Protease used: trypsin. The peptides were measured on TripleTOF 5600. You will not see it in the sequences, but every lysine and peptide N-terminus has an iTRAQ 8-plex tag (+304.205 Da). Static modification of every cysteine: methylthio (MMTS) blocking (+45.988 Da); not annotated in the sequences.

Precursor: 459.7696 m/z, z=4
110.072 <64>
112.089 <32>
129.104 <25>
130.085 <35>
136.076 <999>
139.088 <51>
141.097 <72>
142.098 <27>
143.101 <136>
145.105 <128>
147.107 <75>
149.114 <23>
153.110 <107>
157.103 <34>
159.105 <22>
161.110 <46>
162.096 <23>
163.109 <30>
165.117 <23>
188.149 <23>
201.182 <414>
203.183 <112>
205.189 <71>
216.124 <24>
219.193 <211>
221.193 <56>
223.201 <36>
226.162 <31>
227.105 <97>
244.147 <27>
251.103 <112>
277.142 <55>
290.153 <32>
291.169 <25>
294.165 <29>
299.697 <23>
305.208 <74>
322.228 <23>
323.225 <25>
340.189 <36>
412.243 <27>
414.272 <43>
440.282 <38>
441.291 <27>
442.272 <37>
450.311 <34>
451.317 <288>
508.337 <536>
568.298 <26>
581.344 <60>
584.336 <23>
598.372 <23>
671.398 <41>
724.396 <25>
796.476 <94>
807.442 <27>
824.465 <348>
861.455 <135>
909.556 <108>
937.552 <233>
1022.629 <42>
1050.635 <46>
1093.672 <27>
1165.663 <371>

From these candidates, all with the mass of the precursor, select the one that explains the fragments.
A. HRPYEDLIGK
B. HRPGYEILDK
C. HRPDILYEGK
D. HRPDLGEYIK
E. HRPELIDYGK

Result: E, HRPELIDYGK. The counts of b and y ions that match are 5 for A, 4 for B, 5 for C, 4 for D and 10 for E.

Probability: 99%
Fragment matches: imm. Y 136.076 | y2+ 508.337 | b7+ 1165.663 | b4+ 824.465 | y1+ 451.317 | b5+ 937.552 | a5+ 909.556 | a4+ 796.476 | imm. H 110.072 | b2-NH3+ 581.344 | b6+ 1050.635 | a1+ 414.272 | y3+ 671.398 | b1+ 442.272 | y1++ 226.162 | b4-NH3+ 807.442 | internal PELID 568.298 | b2+ 598.372